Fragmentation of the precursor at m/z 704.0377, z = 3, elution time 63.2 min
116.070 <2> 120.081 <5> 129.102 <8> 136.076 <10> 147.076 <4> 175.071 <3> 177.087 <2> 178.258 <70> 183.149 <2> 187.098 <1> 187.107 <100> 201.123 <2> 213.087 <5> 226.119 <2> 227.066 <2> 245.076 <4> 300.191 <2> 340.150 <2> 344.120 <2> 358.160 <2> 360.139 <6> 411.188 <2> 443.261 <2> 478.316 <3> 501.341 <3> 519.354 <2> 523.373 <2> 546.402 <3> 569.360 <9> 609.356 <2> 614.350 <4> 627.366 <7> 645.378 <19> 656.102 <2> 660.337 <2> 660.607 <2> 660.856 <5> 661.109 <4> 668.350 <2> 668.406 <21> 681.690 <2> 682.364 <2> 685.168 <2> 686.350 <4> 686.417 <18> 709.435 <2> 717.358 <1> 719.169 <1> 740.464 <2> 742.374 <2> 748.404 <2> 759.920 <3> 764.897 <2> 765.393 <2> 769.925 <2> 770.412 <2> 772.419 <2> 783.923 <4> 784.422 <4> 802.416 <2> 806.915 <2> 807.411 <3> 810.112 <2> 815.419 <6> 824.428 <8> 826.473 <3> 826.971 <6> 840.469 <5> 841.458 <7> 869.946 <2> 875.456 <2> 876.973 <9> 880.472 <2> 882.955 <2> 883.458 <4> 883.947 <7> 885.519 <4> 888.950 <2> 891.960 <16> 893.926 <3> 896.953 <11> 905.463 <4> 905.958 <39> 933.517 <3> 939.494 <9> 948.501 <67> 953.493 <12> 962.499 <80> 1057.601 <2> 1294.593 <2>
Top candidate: EDIAYQLSRSRNITYLPA, 99%
Mods: none; Monoisotopic mass: 2109.0855 Da; Backbone bonds with an ion: 9 of 17; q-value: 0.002; From protein: Prohibitin 1 (PHB1, P35232); Taxon: Homo sapiens; Neutral mass: 2109.091 Da; Stretches of unproven order: E1-D2, Q6-R11, I13-T14, P17-A18
Annotation: 136.076 immonium Y | 187.107 y2 | 201.123 int LS | 227.066 b2-H2O | 245.076 b2 | 300.191 y3 | 340.150 b3-H2O | 358.160 b3 | 411.188 b4-H2O | 660.337 b11++ | 717.358 b12++ | 759.920 y13++ | 764.897 b13-H2O++ | 765.393 b13-NH3++ | 815.419 b14-H2O++ | 824.428 b14++ | 841.458 y14++ | 876.973 y15++ | 896.953 b15-H2O++ | 905.958 b15++ | 933.517 y16++ | 953.493 b16-H2O++ | 962.499 b16++

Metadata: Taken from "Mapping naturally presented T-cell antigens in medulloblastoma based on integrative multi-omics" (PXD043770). Derived from Homo sapiens. Conditions of this sample: material: brain tumor tissue; clinical group: medulloblastoma; extract: HLA class II immunoprecipitation (Tü39 and L243). Keep in mind that nobody digested this sample with a protease before measuring it. Setup: Orbitrap Fusion Lumos, HCD.